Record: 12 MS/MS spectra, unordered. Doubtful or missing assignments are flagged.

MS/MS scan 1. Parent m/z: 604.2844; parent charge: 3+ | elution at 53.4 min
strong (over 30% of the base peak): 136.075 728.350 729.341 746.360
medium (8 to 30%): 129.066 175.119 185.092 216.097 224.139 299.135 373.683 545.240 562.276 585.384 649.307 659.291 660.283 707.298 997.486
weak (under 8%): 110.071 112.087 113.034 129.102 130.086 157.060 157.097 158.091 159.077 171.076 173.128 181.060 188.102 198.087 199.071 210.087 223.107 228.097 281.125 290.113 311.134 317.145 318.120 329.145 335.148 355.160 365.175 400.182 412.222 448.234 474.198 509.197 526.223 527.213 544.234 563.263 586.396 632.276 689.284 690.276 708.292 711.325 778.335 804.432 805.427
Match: TNTT[-18.0106]GSYASSLPSNLC[+57.0215]R
Match probability: 35%
Other possibilities: TNTTGS[-18.0106]YASSLPSNLC[+57.0215]R 30%; TNT[-18.0106]TGSYASSLPSNLC[+57.0215]R 20%
Positional isomers that this scan does not fully resolve.
Labelled peaks under the best match: y1 (175.119); y2 (335.148); y3 (448.234); y4 (562.276); y5 (649.307); y6 (746.360); y6++ (373.683); b2 (216.097); b3 (317.145); b4 (400.182); b6 (544.234); b7 (707.298); b8 (778.335); y1-NH3 (158.091); y2-NH3 (318.120); y5-NH3 (632.276); y6-H2O (728.350); b2-H2O (198.087); b2-NH3 (199.071); b3-H2O (299.135); b6-H2O (526.223); b6-NH3 (527.213); b7-H2O (689.284); b7-NH3 (690.276); a2 (188.102); internal TT[-18.0106]-CO (157.097); internal AS (159.077); internal TT[-18.0106] (185.092); internal T[-18.0106]GS-H2O (210.087); internal T[-18.0106]GS (228.097); internal TT[-18.0106]GS (329.145); Imm-R-NH3 (112.087); Imm-Y (136.075)

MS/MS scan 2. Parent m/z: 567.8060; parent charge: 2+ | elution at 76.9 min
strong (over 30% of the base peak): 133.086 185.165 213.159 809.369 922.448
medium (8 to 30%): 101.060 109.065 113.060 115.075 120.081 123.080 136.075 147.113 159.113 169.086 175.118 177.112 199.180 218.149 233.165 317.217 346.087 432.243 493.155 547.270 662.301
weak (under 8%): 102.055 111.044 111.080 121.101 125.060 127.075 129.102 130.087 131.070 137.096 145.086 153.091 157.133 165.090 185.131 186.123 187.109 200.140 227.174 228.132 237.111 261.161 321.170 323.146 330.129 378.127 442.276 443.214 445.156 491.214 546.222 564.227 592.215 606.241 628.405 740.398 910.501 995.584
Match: VLLFDDDVAK
Match probability: 99%
Labelled peaks: y1 (147.113); y2 (218.149); y3 (317.217); y4 (432.243); y5 (547.270); y6 (662.301); y7 (809.369); y8 (922.448); b2 (213.159); y1-H2O (129.102); y1-NH3 (130.087); y2-H2O (200.140); a2 (185.165); internal LL-CO (199.180); internal LL (227.174); internal LF-CO (233.165); internal LF (261.161); internal DDV (330.129); internal DDD (346.087); internal FDD (378.127); internal DDDV (445.156); internal LFDD (491.214); internal FDDD (493.155); Imm-F (120.081)

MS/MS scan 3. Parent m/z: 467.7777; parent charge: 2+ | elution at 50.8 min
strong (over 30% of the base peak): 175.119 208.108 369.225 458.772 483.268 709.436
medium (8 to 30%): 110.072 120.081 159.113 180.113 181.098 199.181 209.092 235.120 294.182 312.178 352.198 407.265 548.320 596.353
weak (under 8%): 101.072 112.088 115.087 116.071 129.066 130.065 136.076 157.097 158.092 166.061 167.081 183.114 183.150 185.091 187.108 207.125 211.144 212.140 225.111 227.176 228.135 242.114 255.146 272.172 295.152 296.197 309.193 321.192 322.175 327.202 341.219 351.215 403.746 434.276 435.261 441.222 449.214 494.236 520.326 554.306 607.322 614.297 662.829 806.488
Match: QPLLNPPR
Match probability: 99%
Labelled peaks: y1 (175.119); y2 (272.172); y3 (369.225); y4 (483.268); y5 (596.353); y6 (709.436); y7 (806.488); y7++ (403.746); y1-NH3 (158.092); y2-NH3 (255.146); y3-H2O (351.215); y3-NH3 (352.198); b2-H2O (208.108); b2-NH3 (209.092); b3-H2O (321.192); b3-NH3 (322.175); b4-H2O (434.276); b4-NH3 (435.261); b5-H2O (548.320); a1 (101.072); p-H2O++ (458.772); internal PL-CO (183.150); internal LL-CO (199.181); internal PL (211.144); internal LL (227.176); internal LN (228.135); internal LLN (341.219); Imm-R-NH3 (112.088)

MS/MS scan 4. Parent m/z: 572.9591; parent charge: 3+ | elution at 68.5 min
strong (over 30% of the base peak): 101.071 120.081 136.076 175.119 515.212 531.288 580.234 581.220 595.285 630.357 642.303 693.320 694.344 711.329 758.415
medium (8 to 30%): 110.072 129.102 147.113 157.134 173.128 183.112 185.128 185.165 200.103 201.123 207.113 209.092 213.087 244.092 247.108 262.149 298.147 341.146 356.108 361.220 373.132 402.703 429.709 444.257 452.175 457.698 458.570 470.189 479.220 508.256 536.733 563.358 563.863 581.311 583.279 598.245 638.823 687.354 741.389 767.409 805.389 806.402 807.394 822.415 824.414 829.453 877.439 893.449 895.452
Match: QPDQELLAQVSM[+15.9949]VSR
Match probability: 75%
Labelled peaks: y1 (175.119); y2 (262.149); y3 (361.220); y4 (508.256); y5 (595.285); y5++ (298.147); y7 (822.415); y8 (893.449); b3 (341.146); b5 (598.245); b6 (711.329); b7 (824.414); b8 (895.452); y4-CH4SO (444.257); y5-CH4SO (531.288); y6-CH4SO (630.357); y7-CH4SO (758.415); y7-NH3 (805.389); y7-H2O++ (402.703); y8-CH4SO (829.453); b2-NH3 (209.092); b4-NH3 (452.175); b5-H2O (580.234); b5-NH3 (581.220); b6-H2O (693.320); b7-H2O (806.402); b7-NH3 (807.394); b8-H2O (877.439); a1 (101.071); internal LA-CO (157.134); internal LA (185.128); internal AQ (200.103); internal PD (213.087); internal DQ (244.092); internal DQE (373.132); internal PDQE (470.189)

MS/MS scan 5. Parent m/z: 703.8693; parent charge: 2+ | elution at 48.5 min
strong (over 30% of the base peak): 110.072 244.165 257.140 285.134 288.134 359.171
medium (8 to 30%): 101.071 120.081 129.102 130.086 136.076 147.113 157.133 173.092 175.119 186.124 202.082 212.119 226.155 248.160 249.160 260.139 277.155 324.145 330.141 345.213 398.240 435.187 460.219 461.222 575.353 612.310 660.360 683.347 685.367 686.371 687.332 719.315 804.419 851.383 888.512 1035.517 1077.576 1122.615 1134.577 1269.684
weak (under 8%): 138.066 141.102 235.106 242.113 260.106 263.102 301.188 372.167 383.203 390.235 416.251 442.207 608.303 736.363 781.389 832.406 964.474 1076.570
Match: HFSFAEIK[+57.0215]AATK
Match probability: 90%
Labelled peaks: y1 (147.113); y2 (248.160); y4 (390.235); y5 (575.353); y8 (888.512); y10 (1122.615); y11 (1269.684); b2 (285.134); b3 (372.167); b6 (719.315); b7 (832.406); y1-H2O (129.102); y1-NH3 (130.086); y3-H2O (301.188); a2 (257.140); internal SFAE (435.187); Imm-H (110.072); Imm-F (120.081)

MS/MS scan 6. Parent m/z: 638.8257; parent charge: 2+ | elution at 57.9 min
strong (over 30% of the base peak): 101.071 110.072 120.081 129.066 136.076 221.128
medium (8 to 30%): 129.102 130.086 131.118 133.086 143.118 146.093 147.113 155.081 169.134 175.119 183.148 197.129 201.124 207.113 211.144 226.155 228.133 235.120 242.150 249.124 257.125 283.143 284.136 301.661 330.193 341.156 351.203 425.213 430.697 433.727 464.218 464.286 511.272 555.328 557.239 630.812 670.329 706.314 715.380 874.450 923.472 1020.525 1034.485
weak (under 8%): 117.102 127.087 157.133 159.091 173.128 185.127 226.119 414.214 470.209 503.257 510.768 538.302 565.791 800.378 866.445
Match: GAQPGPVLSWHQ
Match probability: 99%
Labelled peaks: y2 (284.136); y3 (470.209); y4 (557.239); y5 (670.329); y7 (866.445); y7++ (433.727); y8 (923.472); y9 (1020.525); y9++ (510.768); b2 (129.066); b3 (257.125); b11++ (565.791); y7-NH3++ (425.213); a2 (101.071); internal PGPV (351.203); internal PGPVL (464.286); Imm-H (110.072); Imm-W (159.091); y9++ 13C (511.272)

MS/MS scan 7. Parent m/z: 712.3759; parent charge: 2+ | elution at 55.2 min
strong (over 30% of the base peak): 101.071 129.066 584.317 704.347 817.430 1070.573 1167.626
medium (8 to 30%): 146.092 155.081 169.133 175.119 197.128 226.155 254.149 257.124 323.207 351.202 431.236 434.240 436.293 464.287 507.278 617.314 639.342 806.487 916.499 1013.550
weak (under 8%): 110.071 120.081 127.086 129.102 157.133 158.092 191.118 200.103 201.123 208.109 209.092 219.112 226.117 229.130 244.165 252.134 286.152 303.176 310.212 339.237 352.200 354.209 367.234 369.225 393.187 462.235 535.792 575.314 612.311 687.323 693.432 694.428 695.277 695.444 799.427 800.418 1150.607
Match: GAQPGPVLSWQQR
Match probability: 75%
Labelled peaks: y1 (175.119); y2 (303.176); y3 (431.236); y4 (617.314); y5 (704.347); y6 (817.430); y7 (916.499); y8 (1013.550); y8++ (507.278); y9 (1070.573); y9++ (535.792); y10 (1167.626); y10++ (584.317); b2 (129.066); b3 (257.124); y1-NH3 (158.092); y2-NH3 (286.152); y5-NH3 (687.323); y6-H2O (799.427); y10-NH3 (1150.607); y10-H2O++ (575.314); y11-H2O++ (639.342); b5-H2O (393.187); a2 (101.071); a3 (229.130); internal PG-CO (127.086); internal PG (155.081); internal PV-CO (169.133); internal PV (197.128); internal AQ (200.103); internal LS (201.123); internal QP (226.117); internal PGP (252.134); internal GPV (254.149); internal PVL (310.212); internal PGPV (351.202); internal GPVL (367.234); internal PGPVL (464.287)

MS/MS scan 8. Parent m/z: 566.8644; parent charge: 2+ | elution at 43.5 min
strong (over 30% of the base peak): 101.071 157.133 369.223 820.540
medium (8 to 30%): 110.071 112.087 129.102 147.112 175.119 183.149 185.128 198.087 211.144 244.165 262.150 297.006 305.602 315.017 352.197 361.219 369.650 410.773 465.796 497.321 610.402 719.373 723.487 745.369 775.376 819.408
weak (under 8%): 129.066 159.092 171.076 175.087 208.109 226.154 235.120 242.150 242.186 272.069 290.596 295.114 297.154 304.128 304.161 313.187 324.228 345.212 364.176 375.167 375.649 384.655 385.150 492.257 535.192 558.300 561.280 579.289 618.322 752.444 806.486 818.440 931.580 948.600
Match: ALQPLLKPPR
Match probability: 75%
Labelled peaks: y1 (175.119); y3 (369.223); y4 (497.321); y5 (610.402); y6 (723.487); y7 (820.540); y7++ (410.773); y8 (948.600); b2 (185.128); b3 (313.187); y3-NH3 (352.197); a2 (157.133); internal PL-CO (183.149); internal PL (211.144); internal KP (226.154); internal LQ (242.150); internal LK (242.186); internal PLL (324.228); Imm-Q (101.071); Imm-R-NH3 (112.087)

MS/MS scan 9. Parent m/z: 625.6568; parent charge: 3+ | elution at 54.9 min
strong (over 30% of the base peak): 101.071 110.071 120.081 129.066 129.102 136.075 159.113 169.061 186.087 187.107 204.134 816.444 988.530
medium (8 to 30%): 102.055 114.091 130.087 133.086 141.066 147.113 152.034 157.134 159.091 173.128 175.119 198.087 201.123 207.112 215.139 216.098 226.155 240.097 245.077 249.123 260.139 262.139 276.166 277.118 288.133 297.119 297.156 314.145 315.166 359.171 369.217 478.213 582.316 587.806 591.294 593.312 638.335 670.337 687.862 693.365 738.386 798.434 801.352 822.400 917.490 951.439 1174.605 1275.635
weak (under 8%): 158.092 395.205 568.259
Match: GQQSVVTWATPKLSEDK at M+1
Match probability: 85%
Labelled peaks: y1 (147.113); y2 (262.139); y4 (478.213); y5 (591.294); y7 (816.444); y8 (917.490); y9 (988.530); y10 (1174.605); y10++ (587.806); y11++ (638.335); y12++ (687.862); b2 (186.087); b3 (314.145); y1-H2O (129.102); y1-NH3 (130.087); y7-H2O (798.434); b2-NH3 (169.061); b3-NH3 (297.119); a2 (158.092); internal QSV-H2O (297.156); internal QSV (315.166); internal TWA (359.171); internal PKLSED (670.337); Imm-Q (101.071); Imm-E (102.055); Imm-W (159.091)

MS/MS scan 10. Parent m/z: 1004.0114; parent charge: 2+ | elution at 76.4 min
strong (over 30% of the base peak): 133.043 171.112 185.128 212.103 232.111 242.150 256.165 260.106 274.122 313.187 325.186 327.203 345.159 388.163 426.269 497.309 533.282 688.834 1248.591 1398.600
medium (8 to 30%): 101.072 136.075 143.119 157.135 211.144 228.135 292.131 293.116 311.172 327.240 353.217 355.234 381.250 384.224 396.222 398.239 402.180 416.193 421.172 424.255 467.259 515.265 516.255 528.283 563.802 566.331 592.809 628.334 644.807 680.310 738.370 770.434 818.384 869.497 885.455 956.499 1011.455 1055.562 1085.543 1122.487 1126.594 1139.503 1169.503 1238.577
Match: LAAVAALC[+57.0215]VQYEANFRPN
Match probability: 70%
Labelled peaks: y4 (533.282); b2 (185.128); b3 (256.165); b4 (355.234); b5 (426.269); b6 (497.309); b9 (869.497); y2-H2O (212.103); y4-NH3 (516.255); y14-NH3++ (818.384); a2 (157.135); a4 (327.240); internal AAV (242.150); internal AAVA (313.187); internal ALC[+57.0215] (345.159); internal C[+57.0215]VQ (388.163); internal AALC[+57.0215] (416.193); internal QYE (421.172); Imm-Q (101.072); Imm-C(cam) (133.043); Imm-Y (136.075)

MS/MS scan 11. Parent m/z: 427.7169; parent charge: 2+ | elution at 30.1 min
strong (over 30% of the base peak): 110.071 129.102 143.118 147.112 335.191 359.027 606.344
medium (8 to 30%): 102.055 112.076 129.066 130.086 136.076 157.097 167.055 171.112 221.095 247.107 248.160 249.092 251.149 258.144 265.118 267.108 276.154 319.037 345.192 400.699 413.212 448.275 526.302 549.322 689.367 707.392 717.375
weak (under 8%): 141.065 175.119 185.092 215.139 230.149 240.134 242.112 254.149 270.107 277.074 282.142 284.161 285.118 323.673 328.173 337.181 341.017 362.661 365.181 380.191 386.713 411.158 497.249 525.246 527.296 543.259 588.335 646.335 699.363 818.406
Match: M[+15.9949]TGTLSTK
Match probability: 99%
Labelled peaks: y1 (147.112); y2 (248.160); y3 (335.191); y4 (448.275); y5 (549.322); y6 (606.344); y7 (707.392); b2 (249.092); y1-H2O (129.102); y1-NH3 (130.086); y2-H2O (230.149); y6-H2O (588.335); y7-H2O++ (345.192); b2-CH4SO (185.092); b3-CH4SO (242.112); a2 (221.095)

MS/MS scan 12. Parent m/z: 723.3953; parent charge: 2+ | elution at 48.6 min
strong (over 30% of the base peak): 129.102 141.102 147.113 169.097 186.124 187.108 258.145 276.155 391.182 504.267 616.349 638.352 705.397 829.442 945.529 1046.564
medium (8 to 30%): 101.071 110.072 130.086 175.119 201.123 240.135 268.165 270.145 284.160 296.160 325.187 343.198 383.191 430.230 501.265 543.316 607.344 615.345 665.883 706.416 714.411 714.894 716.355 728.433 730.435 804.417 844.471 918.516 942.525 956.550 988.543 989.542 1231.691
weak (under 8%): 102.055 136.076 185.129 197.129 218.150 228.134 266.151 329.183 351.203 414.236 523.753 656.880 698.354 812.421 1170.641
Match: DVK[+57.0215]TTNILLDEK
Match probability: 75%
Labelled peaks: y1 (147.113); y2 (276.155); y3 (391.182); y4 (504.267); y6 (730.435); y7 (844.471); y8 (945.529); y9 (1046.564); y10 (1231.691); y10++ (616.349); y11++ (665.883); b4 (501.265); b6 (716.355); b7 (829.442); b8 (942.525); b10 (1170.641); y1-H2O (129.102); y1-NH3 (130.086); y2-H2O (258.145); y10-H2O++ (607.344); y11-H2O++ (656.880); b3-NH3 (383.191); b6-H2O (698.354); b7-NH3 (812.421); a2 (187.108); internal NI (228.134); internal TNI (329.183); internal TTNI (430.230); Imm-E (102.055)

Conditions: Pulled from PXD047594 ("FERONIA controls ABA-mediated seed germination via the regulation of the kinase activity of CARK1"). The sample under study is from Arabidopsis thaliana. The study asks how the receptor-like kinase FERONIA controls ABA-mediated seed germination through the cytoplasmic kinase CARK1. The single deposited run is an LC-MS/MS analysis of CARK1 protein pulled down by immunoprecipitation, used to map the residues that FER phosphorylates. Experimental condition: material: immunoprecipitated protein; extract: immunoprecipitation, tryptic digest. enzyme=trypsin. Precursors were fragmented using HCD; instrument: Q Exactive HF.